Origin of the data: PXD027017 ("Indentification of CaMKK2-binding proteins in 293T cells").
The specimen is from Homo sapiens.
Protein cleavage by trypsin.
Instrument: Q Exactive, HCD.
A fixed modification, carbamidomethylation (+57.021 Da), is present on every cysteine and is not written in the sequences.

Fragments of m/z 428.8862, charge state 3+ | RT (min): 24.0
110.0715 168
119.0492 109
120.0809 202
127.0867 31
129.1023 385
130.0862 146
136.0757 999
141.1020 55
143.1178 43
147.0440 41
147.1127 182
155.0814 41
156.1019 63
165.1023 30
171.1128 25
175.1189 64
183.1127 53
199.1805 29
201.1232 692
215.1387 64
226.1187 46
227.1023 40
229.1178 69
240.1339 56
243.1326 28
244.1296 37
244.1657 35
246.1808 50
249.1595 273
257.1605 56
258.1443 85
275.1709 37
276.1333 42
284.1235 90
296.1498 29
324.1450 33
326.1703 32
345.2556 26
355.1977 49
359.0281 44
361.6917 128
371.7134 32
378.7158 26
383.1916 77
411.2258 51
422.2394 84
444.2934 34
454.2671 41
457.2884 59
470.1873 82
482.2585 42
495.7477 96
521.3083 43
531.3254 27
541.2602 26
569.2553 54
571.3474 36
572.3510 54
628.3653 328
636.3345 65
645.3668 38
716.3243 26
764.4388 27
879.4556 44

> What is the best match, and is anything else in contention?
1) YIEDKDVFQK	99%

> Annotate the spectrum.
120.08 (Imm-F), 129.10 (y1-H2O), 130.09 (y1-NH3), 136.08 (Imm-Y), 147.11 (y1), 249.16 (a2), 257.16 (y2-H2O), 258.14 (y2-NH3), 275.17 (y2), 422.24 (y3), 495.75 (y8-H2O^2), 521.31 (y4), 636.33 (y5), 879.46 (y7)

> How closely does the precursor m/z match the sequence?
Expected m/z 428.8872; deviation -2.3 ppm.

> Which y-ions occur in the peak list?
y1, y2, y3, y4, y5 and y7.

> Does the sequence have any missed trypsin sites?
After K5; 1 in total.